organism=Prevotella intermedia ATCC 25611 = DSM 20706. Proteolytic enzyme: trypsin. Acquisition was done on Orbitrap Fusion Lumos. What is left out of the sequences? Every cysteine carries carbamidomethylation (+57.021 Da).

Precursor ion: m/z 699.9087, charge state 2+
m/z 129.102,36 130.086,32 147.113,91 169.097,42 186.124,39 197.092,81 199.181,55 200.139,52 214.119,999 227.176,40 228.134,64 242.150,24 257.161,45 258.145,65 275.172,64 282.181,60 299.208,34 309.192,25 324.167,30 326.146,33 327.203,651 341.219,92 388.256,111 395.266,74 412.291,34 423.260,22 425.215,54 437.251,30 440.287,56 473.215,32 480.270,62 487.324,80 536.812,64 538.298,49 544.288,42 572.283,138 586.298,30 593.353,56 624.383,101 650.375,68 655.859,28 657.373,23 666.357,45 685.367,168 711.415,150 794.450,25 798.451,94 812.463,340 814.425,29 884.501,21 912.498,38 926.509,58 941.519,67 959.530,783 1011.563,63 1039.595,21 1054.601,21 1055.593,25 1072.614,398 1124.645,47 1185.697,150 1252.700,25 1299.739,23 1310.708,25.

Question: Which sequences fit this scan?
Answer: VNLLFTSHVLQK, probability 0.99

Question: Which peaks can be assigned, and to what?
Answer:
  147.113 y1+
  275.172 y2+
  388.256 y3+
  487.324 y4+
  624.383 y5+
  711.415 y6+
  812.463 y7+
  959.530 y8+
  480.270 y8++
  1072.614 y9+
  536.812 y9++
  1185.697 y10+
  593.353 y10++
  1299.739 y11+
  650.375 y11++
  214.119 b2+
  327.203 b3+
  440.287 b4+
  912.498 b8+
  1011.563 b9+
  1124.645 b10+
  1252.700 b11+
  129.102 y1-H2O+
  130.086 y1-NH3+
  257.161 y2-H2O+
  258.145 y2-NH3+
  794.450 y7-H2O+
  941.519 y8-H2O+
  1054.601 y9-H2O+
  1055.593 y9-NH3+
  197.092 b2-NH3+
  309.192 b3-H2O+
  423.260 b4-NH3+
  186.124 a2+
  299.208 a3+
  412.291 a4+
  884.501 a8+
  199.181 int LL-CO
  200.139 int NL-CO
  227.176 int LL
  228.134 int NL
  242.150 int LQ
  324.167 int SHV
  326.146 int TSH
  341.219 int NLL
  425.215 int TSHV
  437.251 int SHVL
  473.215 int FTSH

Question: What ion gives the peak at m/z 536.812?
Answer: Ion y9++ is the peak at m/z 536.812: the last 9 residues (LFTSHVLQK), charge 2+.

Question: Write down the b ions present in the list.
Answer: b2, b3, b4, b8, b9, b10 and b11.

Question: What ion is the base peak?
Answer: The peak at m/z 214.119 comes from b2+, that is, the first 2 residues (VN), charge 1+.

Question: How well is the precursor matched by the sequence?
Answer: -0.2 ppm, based on a calculated m/z of 699.9088.